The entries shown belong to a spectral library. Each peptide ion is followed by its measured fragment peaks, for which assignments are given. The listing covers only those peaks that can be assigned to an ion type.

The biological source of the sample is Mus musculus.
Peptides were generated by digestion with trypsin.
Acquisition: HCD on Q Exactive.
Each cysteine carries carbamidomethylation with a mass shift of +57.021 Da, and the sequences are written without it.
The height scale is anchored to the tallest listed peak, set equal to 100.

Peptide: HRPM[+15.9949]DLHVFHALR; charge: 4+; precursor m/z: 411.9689
120.08;74.3 "F immonium",147.59;8.0 "b2++",175.12;50.5 "y1",248.65;56.9 "y4++",288.20;19.3 "y2"
294.17;13.4 "b2",322.19;14.9 "y5++",327.14;20.9 "b5++",359.24;69.4 "y3",383.69;8.2 "b6++"
395.97;48.4 "parent-CH4SO++++",396.22;40.2 "parent-CH4SO++++ M+1",440.25;7.7 "y7++",452.22;100.0 "b7++",496.30;68.7 "y4"
501.75;18.5 "b8++",589.28;16.0 "b5-CH4SO",643.37;43.7 "y5",702.37;18.6 "b6-CH4SO",766.36;28.7 "b6"
Confidence: 0.98

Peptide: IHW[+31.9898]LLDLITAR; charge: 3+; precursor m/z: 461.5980
110.07;6.0 "H immonium",145.10;2.8 "internal TA-CO",158.09;6.1 "y1-NH3",173.09;5.4 "internal TA",175.12;27.4 "y1"
201.12;8.0 "internal LD-CO",229.12;3.6 "internal LD",229.13;3.4 "y2-NH3",230.65;4.4 "y4++",246.16;10.9 "y2"
251.15;21.5 "b2",330.18;6.0 "y3-NH3",332.16;3.1 "internal W[+31.9898]L",347.20;100.0 "y3",356.13;4.9 "internal HW[+31.9898]"
405.71;3.2 "b6++",441.22;2.6 "a3",442.27;3.6 "y4-H2O",443.26;2.6 "y4-NH3",469.22;35.4 "b3"
554.31;5.7 "a4",560.27;3.6 "internal W[+31.9898]LLD",573.37;18.1 "y5",582.30;30.5 "b4",688.40;19.2 "y6"
695.39;9.3 "b5",810.41;39.9 "b6",923.50;10.6 "b7"
Confidence: 0.90